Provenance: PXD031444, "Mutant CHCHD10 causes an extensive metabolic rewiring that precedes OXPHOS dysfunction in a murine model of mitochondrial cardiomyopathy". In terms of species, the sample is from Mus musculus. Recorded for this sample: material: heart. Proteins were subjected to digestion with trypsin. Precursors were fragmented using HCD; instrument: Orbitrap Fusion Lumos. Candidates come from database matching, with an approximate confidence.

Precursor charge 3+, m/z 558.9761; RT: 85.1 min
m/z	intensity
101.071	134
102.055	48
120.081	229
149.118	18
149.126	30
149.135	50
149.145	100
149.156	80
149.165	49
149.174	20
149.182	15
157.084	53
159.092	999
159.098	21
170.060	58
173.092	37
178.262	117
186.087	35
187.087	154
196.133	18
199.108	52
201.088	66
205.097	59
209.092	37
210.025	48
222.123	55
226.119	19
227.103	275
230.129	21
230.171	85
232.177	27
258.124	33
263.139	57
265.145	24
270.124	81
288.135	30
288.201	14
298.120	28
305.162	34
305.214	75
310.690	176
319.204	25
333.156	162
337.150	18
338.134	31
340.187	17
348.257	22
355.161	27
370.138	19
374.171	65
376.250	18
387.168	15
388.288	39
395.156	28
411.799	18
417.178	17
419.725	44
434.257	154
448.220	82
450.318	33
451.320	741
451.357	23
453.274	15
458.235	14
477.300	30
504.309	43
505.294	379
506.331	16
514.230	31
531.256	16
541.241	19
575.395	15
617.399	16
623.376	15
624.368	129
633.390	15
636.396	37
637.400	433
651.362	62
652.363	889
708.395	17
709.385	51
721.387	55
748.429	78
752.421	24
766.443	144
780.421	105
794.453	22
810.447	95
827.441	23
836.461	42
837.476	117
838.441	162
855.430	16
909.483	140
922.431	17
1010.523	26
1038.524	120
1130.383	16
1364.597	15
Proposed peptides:
* [TMTpro]-EAFWAEWK[TMTpro] | 0.99
Modifications: a TMTpro tag on the N-terminus and a TMTpro tag on K8; Calculated mass: 1673.9063 Da; Precursor mass error: +0.1 ppm; Share of listed intensity explained: 62%; Neutral mass: 1673.906 Da
Fragment assignments:
102.055 imm(E)
120.081 imm(F)
159.092 imm(W)
173.092 int. AE-28
201.088 int. AE
230.129 int. WA-28
258.124 int. WA
305.214 whole tag
310.690 y2-17^2
319.204 y2^2
387.168 int. WAE
434.257 b1
451.320 y1
477.300 a2
505.294 b2
624.368 a3
637.400 y2
652.363 b3
748.429 y3-18
766.443 y3
810.447 a4
837.476 y4
838.441 b4
909.483 b5
1010.523 a6
1038.524 b6